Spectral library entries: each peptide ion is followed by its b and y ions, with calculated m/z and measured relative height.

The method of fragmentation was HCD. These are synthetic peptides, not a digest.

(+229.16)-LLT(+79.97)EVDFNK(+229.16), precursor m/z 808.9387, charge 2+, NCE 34
343.254:97 b1
376.276:36 y1
456.338:64 b2
490.319:30 y2
637.387:100 y3
752.414:46 y4
851.482:29 y5
865.463:5 b5
980.525:44 y6

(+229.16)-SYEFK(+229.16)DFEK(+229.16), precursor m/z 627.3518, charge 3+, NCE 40
317.202:52 b1
376.276:72 y1
480.266:27 b2
505.318:29 y2
557.321:8 b5^2
562.839:6 y5^2
609.308:64 b3
614.834:93 b6^2
636.374:27 y6^2
652.387:100 y3
688.369:9 b7^2
700.895:14 y7^2
752.890:13 b8^2
756.377:25 b4
767.414:47 y4
782.427:17 y8^2
1124.672:6 y5
1228.661:9 b6

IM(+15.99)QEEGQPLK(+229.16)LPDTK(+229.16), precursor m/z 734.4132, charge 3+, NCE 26
261.127:14 b2
376.276:10 y1
389.185:3 b3
477.323:3 y2
518.228:3 b4
580.376:14 y6^2
647.271:10 b5
685.445:100 y8^2
689.403:83 y4
700.376:38 b10^2
749.474:3 y9^2
756.918:31 b11^2
777.985:41 y10^2
802.487:17 y5
832.351:17 b7
842.506:31 y11^2
907.027:21 y12^2
971.057:52 y13^2